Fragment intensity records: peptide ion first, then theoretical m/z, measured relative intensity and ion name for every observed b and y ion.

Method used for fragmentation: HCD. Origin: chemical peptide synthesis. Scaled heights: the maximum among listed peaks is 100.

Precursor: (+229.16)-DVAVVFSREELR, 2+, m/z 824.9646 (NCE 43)
175.119 ... 42 [y(1)]
288.203 ... 36 [y(2)]
345.197 ... 100 [b(1)]
417.246 ... 12 [y(3)]
444.266 ... 19 [b(2)]
515.303 ... 69 [b(3)]
546.288 ... 7 [y(4)]
552.324 ... 4 [b(8)++]
614.371 ... 56 [b(4)]
652.870 ... 9 [y(11)++]
681.367 ... 6 [b(10)++]
713.440 ... 35 [b(5)]
737.909 ... 3 [b(11)++]
789.421 ... 3 [y(6)]
860.508 ... 10 [b(6)]
947.540 ... 3 [b(7)]
1035.558 ... 3 [y(8)]
1205.664 ... 3 [y(10)]

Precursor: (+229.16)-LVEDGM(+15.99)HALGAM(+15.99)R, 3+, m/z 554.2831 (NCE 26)
175.119 ... 6 [y(1)]
386.200 ... 62 [y(7)++]
450.213 ... 50 [y(4)]
488.229 ... 69 [y(9)++]
514.258 ... 94 [b(7)++]
545.742 ... 12 [y(10)++]
549.776 ... 100 [b(8)++]
563.297 ... 88 [y(5)]
571.365 ... 19 [b(3)]
606.318 ... 31 [b(9)++]
634.334 ... 62 [y(6)]
634.829 ... 6 [b(10)++]
670.348 ... 6 [b(11)++]
686.392 ... 88 [b(4)]
743.414 ... 31 [b(5)]
771.393 ... 19 [y(7)]
890.449 ... 44 [b(6)]

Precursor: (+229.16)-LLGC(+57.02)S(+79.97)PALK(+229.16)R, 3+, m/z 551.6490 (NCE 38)
175.119 ... 15 [y(1)]
266.692 ... 6 [y(2)++]
323.234 ... 5 [y(3)++]
343.254 ... 13 [b(1)]
358.753 ... 2 [y(4)++]
407.279 ... 100 [y(5)++]
456.338 ... 8 [b(2)]
513.360 ... 6 [b(3)]
673.390 ... 3 [b(4)]
813.551 ... 1 [y(5)]

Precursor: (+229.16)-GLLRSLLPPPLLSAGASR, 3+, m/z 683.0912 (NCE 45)
175.119 ... 56 [y(1)]
262.151 ... 8 [y(2)]
287.192 ... 14 [b(1)]
333.188 ... 4 [y(3)]
335.234 ... 62 [b(4)++]
378.750 ... 50 [b(5)++]
390.210 ... 15 [y(4)]
400.276 ... 45 [b(2)]
435.292 ... 44 [b(6)++]
436.253 ... 7 [y(9)++]
461.247 ... 18 [y(5)]
484.780 ... 23 [y(10)++]
491.834 ... 100 [b(7)++]
513.360 ... 37 [b(3)]
540.361 ... 69 [b(8)++]
548.279 ... 47 [y(6)]
588.887 ... 51 [b(9)++]
637.413 ... 20 [b(10)++]
661.363 ... 49 [y(7)]
669.461 ... 10 [b(4)]
693.955 ... 20 [b(11)++]
750.497 ... 5 [b(12)++]
756.493 ... 14 [b(5)]
774.447 ... 30 [y(8)]
794.013 ... 3 [b(13)++]
869.577 ... 23 [b(6)]
871.500 ... 97 [y(9)]
937.077 ... 2 [b(17)++]
968.552 ... 71 [y(10)]
982.661 ... 24 [b(7)]
1065.605 ... 71 [y(11)]
1178.689 ... 8 [y(12)]
1291.773 ... 4 [y(13)]
1378.805 ... 7 [y(14)]

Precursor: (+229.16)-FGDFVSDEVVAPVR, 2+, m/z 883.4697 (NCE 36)
175.119 ... 33 [y(1)]
371.240 ... 21 [y(3)]
377.239 ... 25 [b(1)]
434.260 ... 10 [b(2)]
442.277 ... 19 [y(4)]
541.346 ... 8 [y(5)]
549.287 ... 100 [b(3)]
640.414 ... 24 [y(6)]
695.354 ... 2 [y(13)++]
696.355 ... 29 [b(4)]
769.457 ... 72 [y(7)]
795.424 ... 26 [b(5)]
882.456 ... 11 [b(6)]
884.484 ... 8 [y(8)]
971.516 ... 23 [y(9)]
997.483 ... 45 [b(7)]
1070.584 ... 13 [y(10)]
1126.525 ... 40 [b(8)]
1217.652 ... 66 [y(11)]
1225.594 ... 28 [b(9)]
1324.662 ... 19 [b(10)]
1332.679 ... 7 [y(12)]
1389.701 ... 29 [y(13)]
1395.699 ... 17 [b(11)]

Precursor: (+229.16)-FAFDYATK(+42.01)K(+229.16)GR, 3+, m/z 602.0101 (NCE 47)
175.119 ... 46 [y(1)]
232.140 ... 21 [y(2)]
295.203 ... 3 [y(3)++]
377.239 ... 79 [b(1)]
380.256 ... 4 [y(4)++]
430.779 ... 4 [y(5)++]
448.276 ... 75 [b(2)]
466.298 ... 5 [y(6)++]
547.830 ... 17 [y(7)++]
589.398 ... 5 [y(3)]
595.344 ... 25 [b(3)]
678.877 ... 3 [y(9)++]
710.371 ... 100 [b(4)]
714.396 ... 2 [y(10)++]
759.504 ... 3 [y(4)]
860.552 ... 5 [y(5)]
873.434 ... 12 [b(5)]
931.589 ... 7 [y(6)]
944.472 ... 5 [b(6)]
1045.519 ... 2 [b(7)]
1094.652 ... 5 [y(7)]
1209.679 ... 3 [y(8)]
1356.747 ... 2 [y(9)]
1427.784 ... 1 [y(10)]

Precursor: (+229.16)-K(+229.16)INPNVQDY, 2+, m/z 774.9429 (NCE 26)
182.081 ... 4 [y(1)]
297.108 ... 1 [y(2)]
425.167 ... 6 [y(3)]
456.308 ... 2 [b(4)++]
513.329 ... 45 [b(5)++]
524.235 ... 1 [y(4)]
562.863 ... 52 [b(6)++]
587.428 ... 9 [b(1)]
626.893 ... 56 [b(7)++]
684.406 ... 100 [b(8)++]
700.512 ... 8 [b(2)]
735.331 ... 13 [y(6)]
814.555 ... 29 [b(3)]
849.374 ... 2 [y(7)]
1025.651 ... 13 [b(5)]
1124.719 ... 20 [b(6)]
1252.778 ... 2 [b(7)]

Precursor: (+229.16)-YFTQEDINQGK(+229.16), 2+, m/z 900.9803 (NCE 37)
376.276 ... 67 [y(1)]
393.234 ... 97 [b(1)]
433.297 ... 59 [y(2)]
540.302 ... 51 [b(2)]
561.356 ... 32 [y(3)]
641.350 ... 39 [b(3)]
675.399 ... 49 [y(4)]
769.408 ... 27 [b(4)]
788.483 ... 41 [y(5)]
898.451 ... 22 [b(5)]
903.510 ... 21 [y(6)]
1013.478 ... 100 [b(6)]
1032.552 ... 17 [y(7)]
1126.562 ... 22 [b(7)]
1160.611 ... 10 [y(8)]
1240.605 ... 17 [b(8)]
1261.659 ... 16 [y(9)]
1368.663 ... 9 [b(9)]
1408.727 ... 16 [y(10)]

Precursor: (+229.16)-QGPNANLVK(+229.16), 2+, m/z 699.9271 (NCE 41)
358.229 ... 100 [b(1)]
376.276 ... 100 [y(1)]
387.258 ... 8 [y(5)++]
415.250 ... 51 [b(2)]
475.344 ... 59 [y(2)]
588.428 ... 30 [y(3)]
626.346 ... 33 [b(4)]
697.383 ... 24 [b(5)]
702.471 ... 30 [y(4)]
773.508 ... 19 [y(5)]
811.426 ... 73 [b(6)]
924.510 ... 42 [b(7)]
984.604 ... 25 [y(7)]
1023.578 ... 25 [b(8)]
1041.625 ... 52 [y(8)]

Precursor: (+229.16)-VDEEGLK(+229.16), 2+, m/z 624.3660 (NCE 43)
329.239 ... 51 [b(1)]
376.276 ... 85 [y(1)]
444.266 ... 100 [b(2)]
489.360 ... 14 [y(2)]
546.381 ... 44 [y(3)]
573.308 ... 30 [b(3)]
675.424 ... 17 [y(4)]
702.351 ... 28 [b(4)]
759.372 ... 31 [b(5)]
804.466 ... 25 [y(5)]
872.456 ... 15 [b(6)]
919.493 ... 23 [y(6)]